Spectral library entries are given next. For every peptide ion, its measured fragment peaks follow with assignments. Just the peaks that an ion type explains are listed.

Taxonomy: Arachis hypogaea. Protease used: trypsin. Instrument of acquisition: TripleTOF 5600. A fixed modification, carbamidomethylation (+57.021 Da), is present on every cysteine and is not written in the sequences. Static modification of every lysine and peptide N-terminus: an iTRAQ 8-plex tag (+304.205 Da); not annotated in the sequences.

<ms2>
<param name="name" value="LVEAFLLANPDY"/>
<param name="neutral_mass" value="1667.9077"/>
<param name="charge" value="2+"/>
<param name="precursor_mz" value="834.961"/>
<productMz>1275.766 1161.714 1090.700 977.595 864.501 717.455 646.415 517.358 418.290 394.161 348.156 305.211 297.113 136.075</productMz>
<relInt>10 35 31 29 43 23 26 27 41 100 12 11 16 9</relInt>
<label>"b9" "b8" "b7" "b6" "b5" "b4" "b3" "b2" "b1" "y3" "int. EAF" "tag ion" "y2" "imm Y"</label>
</ms2>
Confidence: 0.99